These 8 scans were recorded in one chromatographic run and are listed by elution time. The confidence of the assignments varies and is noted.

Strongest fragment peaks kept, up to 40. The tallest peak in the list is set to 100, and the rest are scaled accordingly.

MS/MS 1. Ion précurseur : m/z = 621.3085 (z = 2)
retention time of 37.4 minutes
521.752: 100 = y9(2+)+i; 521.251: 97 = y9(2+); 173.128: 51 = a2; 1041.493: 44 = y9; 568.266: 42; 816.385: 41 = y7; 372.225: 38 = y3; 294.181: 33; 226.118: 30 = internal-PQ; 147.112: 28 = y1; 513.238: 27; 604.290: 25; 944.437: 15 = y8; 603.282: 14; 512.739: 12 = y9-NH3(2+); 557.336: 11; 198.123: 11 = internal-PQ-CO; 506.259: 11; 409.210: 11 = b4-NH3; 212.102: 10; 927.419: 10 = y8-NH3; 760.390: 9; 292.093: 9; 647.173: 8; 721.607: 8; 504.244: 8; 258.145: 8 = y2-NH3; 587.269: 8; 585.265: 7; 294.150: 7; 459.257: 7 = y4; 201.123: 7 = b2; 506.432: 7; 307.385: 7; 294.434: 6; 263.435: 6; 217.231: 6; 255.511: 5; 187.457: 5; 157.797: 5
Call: SLPQDQNSPQK
Conf.: very high, 99%
Source protein: Homogentisate 1,2-dioxygenase (B9G79_03425, A0A1Z3N5K5) | Cleavage: one end was not made by the enzyme | Order not fixed by the main ion series: S1-L2, D5-N7, P9-Q10

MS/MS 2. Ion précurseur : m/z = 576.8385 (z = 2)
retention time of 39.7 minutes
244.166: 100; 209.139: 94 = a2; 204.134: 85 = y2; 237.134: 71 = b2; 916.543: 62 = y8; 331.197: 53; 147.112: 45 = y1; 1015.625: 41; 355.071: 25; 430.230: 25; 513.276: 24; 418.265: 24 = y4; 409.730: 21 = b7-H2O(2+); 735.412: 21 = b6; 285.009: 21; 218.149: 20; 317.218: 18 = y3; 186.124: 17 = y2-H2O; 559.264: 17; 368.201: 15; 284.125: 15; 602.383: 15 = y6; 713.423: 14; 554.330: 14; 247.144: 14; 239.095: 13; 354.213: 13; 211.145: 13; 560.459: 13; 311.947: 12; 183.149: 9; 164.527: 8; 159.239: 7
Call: HVEK[Carbamidomethyl]AITLGK
Conf.: moderate, 70%

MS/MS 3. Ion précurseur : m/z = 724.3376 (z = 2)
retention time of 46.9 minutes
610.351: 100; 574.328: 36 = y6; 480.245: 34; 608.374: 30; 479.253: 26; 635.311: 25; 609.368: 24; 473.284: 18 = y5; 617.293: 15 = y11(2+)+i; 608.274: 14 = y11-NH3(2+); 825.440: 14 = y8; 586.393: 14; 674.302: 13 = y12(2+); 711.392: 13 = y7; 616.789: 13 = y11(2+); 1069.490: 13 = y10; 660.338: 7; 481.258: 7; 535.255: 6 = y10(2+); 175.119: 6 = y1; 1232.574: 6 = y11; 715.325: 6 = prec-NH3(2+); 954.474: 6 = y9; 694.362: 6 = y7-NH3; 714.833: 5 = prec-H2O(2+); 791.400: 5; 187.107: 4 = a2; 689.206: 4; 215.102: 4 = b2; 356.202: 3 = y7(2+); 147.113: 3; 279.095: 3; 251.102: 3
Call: VDYDENHTGGAIR picked at isotope +1
Conf.: very high, 99%
Source protein: Outer membrane protein assembly factor BamA (B9G79_11370, A0A1Z3N9I4) | Order not fixed by the main ion series: G9-I12

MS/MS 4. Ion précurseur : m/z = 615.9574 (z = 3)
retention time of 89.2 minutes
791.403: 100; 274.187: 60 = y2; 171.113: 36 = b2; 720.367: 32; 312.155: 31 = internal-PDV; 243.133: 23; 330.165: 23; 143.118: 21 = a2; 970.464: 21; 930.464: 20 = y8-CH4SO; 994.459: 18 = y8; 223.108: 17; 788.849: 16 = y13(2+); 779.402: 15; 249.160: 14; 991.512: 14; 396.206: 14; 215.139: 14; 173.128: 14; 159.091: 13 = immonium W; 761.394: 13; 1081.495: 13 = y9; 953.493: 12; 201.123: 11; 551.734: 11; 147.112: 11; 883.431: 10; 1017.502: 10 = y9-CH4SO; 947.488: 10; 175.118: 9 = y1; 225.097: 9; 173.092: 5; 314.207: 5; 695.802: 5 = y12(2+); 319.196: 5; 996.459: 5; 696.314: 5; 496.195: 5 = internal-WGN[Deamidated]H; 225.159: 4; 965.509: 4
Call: VAVWGN[Deamidated]HSPTM[Oxidation]YPDVR
Conf.: high, 85%
Source protein: Malate dehydrogenase (mdh, P61973) | Order not fixed by the main ion series: V1-A2, G5-H7, P9-D14

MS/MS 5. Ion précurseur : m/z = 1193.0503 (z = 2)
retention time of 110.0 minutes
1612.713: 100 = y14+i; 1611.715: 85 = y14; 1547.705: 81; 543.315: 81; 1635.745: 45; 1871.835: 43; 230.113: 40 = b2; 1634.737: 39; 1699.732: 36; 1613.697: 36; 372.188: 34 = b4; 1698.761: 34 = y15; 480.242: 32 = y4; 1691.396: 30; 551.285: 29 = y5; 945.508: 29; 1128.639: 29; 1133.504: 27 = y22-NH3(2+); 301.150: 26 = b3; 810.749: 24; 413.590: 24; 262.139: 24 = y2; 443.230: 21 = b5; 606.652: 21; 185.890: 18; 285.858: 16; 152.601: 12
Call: TQAAAATASPM[Oxidation]ETEESLQAAFDK picked at isotope +1
Conf.: high, 85%
Source protein: Cytochrome-c oxidase fixP chain (fixP, Q6MK03) | Order not fixed by the main ion series: T1-Q2, A6-A8, P10-Q18, A20-F21, D22-K23

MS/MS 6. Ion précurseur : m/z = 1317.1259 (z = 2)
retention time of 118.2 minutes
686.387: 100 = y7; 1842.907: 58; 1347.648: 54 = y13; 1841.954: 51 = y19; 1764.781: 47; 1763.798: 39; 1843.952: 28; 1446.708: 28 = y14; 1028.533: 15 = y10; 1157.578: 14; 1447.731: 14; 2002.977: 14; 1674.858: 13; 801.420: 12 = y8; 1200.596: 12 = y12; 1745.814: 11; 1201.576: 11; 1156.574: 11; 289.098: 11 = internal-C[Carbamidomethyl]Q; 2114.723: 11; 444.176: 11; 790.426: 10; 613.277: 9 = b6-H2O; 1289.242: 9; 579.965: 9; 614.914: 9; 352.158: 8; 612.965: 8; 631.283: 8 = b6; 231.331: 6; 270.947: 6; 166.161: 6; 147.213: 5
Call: VAC[Carbamidomethyl]QTAC[Carbamidomethyl]PAGGIVFGDLNDPNSAVAK picked at isotope +1
Conf.: high, 90%
Source protein: Molybdopterin oxidoreductase (B9G79_10835, A0A1Z3N9A3) | Order not fixed by the main ion series: V1-A6, P8-I12, G15-D16, L17-N18, P20-K26

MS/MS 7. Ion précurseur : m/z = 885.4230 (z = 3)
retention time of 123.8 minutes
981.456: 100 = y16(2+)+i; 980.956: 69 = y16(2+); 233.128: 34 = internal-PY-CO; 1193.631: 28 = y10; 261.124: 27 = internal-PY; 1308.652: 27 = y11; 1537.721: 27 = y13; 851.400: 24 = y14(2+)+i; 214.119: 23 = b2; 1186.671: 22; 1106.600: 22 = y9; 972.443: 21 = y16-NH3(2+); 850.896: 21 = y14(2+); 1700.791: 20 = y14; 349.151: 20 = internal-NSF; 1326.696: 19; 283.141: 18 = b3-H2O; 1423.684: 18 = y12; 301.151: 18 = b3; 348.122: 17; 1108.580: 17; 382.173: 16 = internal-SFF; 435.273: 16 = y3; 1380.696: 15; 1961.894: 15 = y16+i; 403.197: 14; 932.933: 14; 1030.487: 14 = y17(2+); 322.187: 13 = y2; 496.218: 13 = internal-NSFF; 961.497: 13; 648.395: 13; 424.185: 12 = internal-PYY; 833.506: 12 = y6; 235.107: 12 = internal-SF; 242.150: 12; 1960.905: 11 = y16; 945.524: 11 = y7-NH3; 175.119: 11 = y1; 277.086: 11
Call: VNSFFVPYYNDDSGSEK[Carbamidomethyl]NVLFR
Conf.: moderate, 75%

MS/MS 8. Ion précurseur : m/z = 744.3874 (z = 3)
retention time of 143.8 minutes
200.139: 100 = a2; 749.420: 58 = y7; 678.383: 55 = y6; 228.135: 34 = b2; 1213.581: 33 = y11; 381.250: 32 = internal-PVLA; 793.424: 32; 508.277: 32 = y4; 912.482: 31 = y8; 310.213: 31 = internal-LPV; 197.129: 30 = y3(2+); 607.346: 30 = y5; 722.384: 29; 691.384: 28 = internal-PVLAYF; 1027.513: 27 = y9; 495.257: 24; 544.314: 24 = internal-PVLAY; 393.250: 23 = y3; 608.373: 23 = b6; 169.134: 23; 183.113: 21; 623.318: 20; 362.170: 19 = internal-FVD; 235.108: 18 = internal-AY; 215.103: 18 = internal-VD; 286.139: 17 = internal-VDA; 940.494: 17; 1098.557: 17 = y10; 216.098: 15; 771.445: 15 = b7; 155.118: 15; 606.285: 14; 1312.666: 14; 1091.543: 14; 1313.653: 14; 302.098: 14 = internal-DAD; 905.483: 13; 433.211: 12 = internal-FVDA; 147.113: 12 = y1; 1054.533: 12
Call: NLPVLAYFVDADYAAVDFVK picked at isotope +1
Conf.: very high, 99%
Source protein: Acetyl-CoA acetyltransferase (B9G79_08785, A0A1Z3N869) | Order not fixed by the main ion series: N1-L2, P3-A6, F8-V9, F18-V19

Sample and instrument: Sample details: organism: Bdellovibrio bacteriovorus; material: cells; extract: whole cell extract; method: Q Exactive, HCD, 120 min gradient. enzyme=trypsin. Dissociation method: HCD.